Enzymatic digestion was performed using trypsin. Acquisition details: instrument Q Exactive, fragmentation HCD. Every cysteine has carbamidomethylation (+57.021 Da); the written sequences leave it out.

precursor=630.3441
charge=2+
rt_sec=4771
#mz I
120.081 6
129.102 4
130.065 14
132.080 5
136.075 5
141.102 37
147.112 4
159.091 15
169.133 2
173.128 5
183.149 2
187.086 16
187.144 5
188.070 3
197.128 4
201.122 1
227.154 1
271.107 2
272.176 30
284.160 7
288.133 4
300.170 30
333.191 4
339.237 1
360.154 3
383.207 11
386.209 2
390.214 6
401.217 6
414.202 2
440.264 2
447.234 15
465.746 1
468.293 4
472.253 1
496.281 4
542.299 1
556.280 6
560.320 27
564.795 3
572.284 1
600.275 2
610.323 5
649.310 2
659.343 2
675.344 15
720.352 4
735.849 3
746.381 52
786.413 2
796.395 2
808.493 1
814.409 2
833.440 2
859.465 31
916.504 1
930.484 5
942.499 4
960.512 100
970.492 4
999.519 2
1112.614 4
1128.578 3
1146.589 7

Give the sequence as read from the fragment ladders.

Converting the precursor at m/z 630.3441 (2+) to neutral mass gives 1258.674 Da.

y-ion series, C-terminus onward, starting at 19.018 (water plus a proton):
y1 147.112: +128.094 = K
y2 333.191: +186.079 = W
y3 390.214: +57.023 = G
y4 447.234: +57.020 = G
y5 560.320: +113.086 = L/I
y6 675.344: +115.024 = D
y7 746.381: +71.037 = A
y8 859.465: +113.084 = L/I
y9 960.512: +101.047 = T
y10 1146.589: +186.077 = W
Intact peptide (MH+) less the final y ion: 113.09 = L/I

Series: b; read from: N-terminus; start: a proton (1.007):
b2 300.170: +299.163 = a gap that may be L/I + W (this step gives no order)
b3 401.217: +101.047 = T

The peptide matched here is LWTIADLGGWK; its mass is calculated as 1258.671 Da. The masses do not tell L from I, so that choice is not read from the ladders.

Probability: 0.99
Identified fragments:
mz,ion
147.112,y1
333.191,y2
390.214,y3
447.234,y4
560.320,y5
675.344,y6
746.381,y7
859.465,y8
960.512,y9
1146.589,y10
300.170,b2
401.217,b3
129.102,y1-H2O
942.499,y9-H2O
1128.578,y10-H2O
564.795,y10-H2O++
383.207,b3-H2O
272.176,a2
288.133,WT internal
472.253,WTIA internal
159.091,imm W